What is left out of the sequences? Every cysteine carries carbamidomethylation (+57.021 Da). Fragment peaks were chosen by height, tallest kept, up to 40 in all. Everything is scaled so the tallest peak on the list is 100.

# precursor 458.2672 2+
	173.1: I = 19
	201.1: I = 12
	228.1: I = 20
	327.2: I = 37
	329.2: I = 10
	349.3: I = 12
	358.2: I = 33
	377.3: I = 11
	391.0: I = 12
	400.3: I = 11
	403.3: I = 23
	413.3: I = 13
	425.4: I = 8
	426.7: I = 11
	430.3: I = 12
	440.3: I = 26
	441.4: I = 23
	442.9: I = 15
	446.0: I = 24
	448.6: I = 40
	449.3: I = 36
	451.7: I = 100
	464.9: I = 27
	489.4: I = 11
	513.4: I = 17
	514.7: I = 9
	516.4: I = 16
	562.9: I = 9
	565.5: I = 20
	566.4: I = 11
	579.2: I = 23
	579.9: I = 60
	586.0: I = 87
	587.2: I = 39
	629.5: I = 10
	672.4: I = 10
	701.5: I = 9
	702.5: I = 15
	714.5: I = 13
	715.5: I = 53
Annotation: 403.3 [y3]; 516.4 [y4]; 715.5 [y6]; 358.2 [y6 2+]; 201.1 [b2]; 329.2 [b3]; 400.3 [b4]; 513.4 [b5]; 173.1 [a2]; 449.3 [precursor-H2O 2+]
Best match: SIQAIIDR
Certainty: 0.98
Elemental formula: C39H70N12O13; Calculated mass: 914.5185 Da; Precursor error: +1.4 ppm; Share of listed intensity explained: 24%; Backbone bonds with an ion: 4 of 7; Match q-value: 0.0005; Protein match: Plipastatin synthase subunit E (ppsE, O31827); Location: 60-67; Observed mass: 914.520 Da

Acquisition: The origin of the sample is Bacillus subtilis subsp. subtilis str. 168. enzyme=trypsin. Acquired with CID fragmentation. Fragment m/z values are accurate only to about 0.5.